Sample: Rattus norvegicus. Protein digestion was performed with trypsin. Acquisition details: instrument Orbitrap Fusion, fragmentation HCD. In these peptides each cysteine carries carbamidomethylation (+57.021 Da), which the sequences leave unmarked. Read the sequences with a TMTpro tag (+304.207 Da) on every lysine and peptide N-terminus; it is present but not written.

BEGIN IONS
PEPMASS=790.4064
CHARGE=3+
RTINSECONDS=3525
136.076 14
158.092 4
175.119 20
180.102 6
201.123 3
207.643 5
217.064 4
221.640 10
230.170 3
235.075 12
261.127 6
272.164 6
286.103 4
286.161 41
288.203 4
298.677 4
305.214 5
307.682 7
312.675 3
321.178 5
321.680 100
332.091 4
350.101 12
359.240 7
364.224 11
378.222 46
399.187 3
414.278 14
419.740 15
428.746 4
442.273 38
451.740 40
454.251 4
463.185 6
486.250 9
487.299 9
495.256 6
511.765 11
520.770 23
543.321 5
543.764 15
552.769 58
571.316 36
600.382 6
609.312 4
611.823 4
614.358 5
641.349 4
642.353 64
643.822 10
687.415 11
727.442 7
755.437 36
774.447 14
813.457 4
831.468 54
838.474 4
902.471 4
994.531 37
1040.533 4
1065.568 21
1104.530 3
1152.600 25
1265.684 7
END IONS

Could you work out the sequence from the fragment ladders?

The 3+ precursor ion, m/z 790.4064, has neutral mass 2368.197 Da.

The y ladder begins at 19.018 (water plus a proton) and is read from the C-terminus:
y1 175.119: +156.101 = R
y2 288.203: +113.084 = L/I
y3 359.240: +71.037 = A
y4 487.299: +128.059 = Q
y5 600.382: +113.083 = L/I
y6 687.415: +87.033 = S
y7 774.447: +87.032 = S
y8 831.468: +57.021 = G
y9 994.531: +163.063 = Y
y10 1065.568: +71.037 = A
y11 1152.600: +87.032 = S
y12 1265.684: +113.084 = L/I
MH+ - last y ion: 1103.52 = an unread stretch

b series (read from the N-terminus; start 1.007, a proton):
b1 442.273: +441.266 = H with the terminal +304.21
b2 571.316: +129.043 = E
b3 642.353: +71.037 = A
b4 755.437: +113.084 = L/I
b5 902.471: +147.034 = M(+15.99)
b7 1104.530: +202.059 = a gap consistent with A + M, or D + S

That gives HEALM(ox)[202.059]LSAYGSSLQALR; these steps do not settle the rest. Mass does not tell L from I, so L stands for either.

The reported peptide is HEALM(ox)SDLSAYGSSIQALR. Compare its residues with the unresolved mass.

SD weighs 202.059, for the gap of 202.059.
The peptide's calculated mass is 2368.202 Da.

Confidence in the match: 0.99
Assigned peaks: 175.119 is y1, 288.203 is y2, 359.240 is y3, 487.299 is y4, 600.382 is y5, 687.415 is y6, 774.447 is y7, 831.468 is y8, 994.531 is y9, 1065.568 is y10, 1152.600 is y11, 1265.684 is y12, 442.273 is b1, 221.640 is b1++, 571.316 is b2, 286.161 is b2++, 642.353 is b3, 321.680 is b3++, 755.437 is b4, 378.222 is b4++, 902.471 is b5, 451.740 is b5++, 495.256 is b6++, 1104.530 is b7, 552.769 is b7++, 609.312 is b8++, 158.092 is y1-NH3, 813.457 is y8-H2O, 312.675 is b3-H2O++, 838.474 is b5-CH4SO, 486.250 is b6-H2O++, 1040.533 is b7-CH4SO, 543.764 is b7-H2O++, 643.822 is b9-H2O++, 414.278 is a1, 543.321 is a2, 614.358 is a3, 727.442 is a4, 201.123 is int LS, 217.064 is int M(ox)S-H2O, 235.075 is int M(ox)S, 261.127 is int LM(ox), 332.091 is int M(ox)SD-H2O, 350.101 is int M(ox)SD, 463.185 is int LM(ox)SD, 136.076 is immonium Y, 305.214 is whole tag